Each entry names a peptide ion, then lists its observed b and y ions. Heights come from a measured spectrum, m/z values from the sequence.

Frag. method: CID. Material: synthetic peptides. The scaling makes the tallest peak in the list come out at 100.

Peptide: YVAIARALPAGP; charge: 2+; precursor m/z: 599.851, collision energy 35
173.092 2 y(2)
244.129 2 y(3)
263.139 3 b(2)
334.176 4 b(3)
341.182 65 y(4)
447.260 2 b(4)
454.266 7 y(5)
468.785 5 y(10)^2
478.290 4 b(9)^2
513.808 3 b(10)^2
518.297 3 b(5)
525.303 4 y(6)
542.319 32 b(11)^2
674.398 2 b(6)
681.404 2 y(7)
745.436 5 b(7)
752.441 8 y(8)
858.520 100 b(8)
865.525 3 y(9)
936.562 8 y(10)
955.572 2 b(9)
1026.609 7 b(10)
1083.631 7 b(11)

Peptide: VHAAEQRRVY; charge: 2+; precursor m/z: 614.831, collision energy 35
237.135 59 b(2)
308.172 38 b(3)
361.209 17 y(5)^2
379.209 10 b(4)
425.730 3 y(6)^2
437.251 17 y(3)
461.249 24 y(7)^2
474.760 79 b(8)^2
496.767 31 y(8)^2
508.251 48 b(5)
524.294 100 b(9)^2
565.297 41 y(9)^2
593.352 48 y(4)
636.310 7 b(6)
721.410 66 y(5)
792.411 10 b(7)
850.453 7 y(6)
921.490 7 y(7)
992.527 14 y(8)

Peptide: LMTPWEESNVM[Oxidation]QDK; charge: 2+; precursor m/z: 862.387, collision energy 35
346.180 3 b(3)
390.198 1 y(3)
537.234 7 y(4)
629.312 1 b(5)
636.302 3 y(5)
641.274 4 y(10)^2
689.801 100 y(11)^2
740.325 70 y(12)^2
750.345 4 y(6)
758.354 2 b(6)
805.845 2 y(13)^2
837.377 11 y(7)
887.397 2 b(7)
966.420 12 y(8)
1095.462 10 y(9)
1187.540 4 b(10)
1281.542 5 y(10)
1334.576 2 b(11)
1378.594 19 y(11)
1462.634 1 b(12)
1479.642 4 y(12)
1577.661 1 b(13)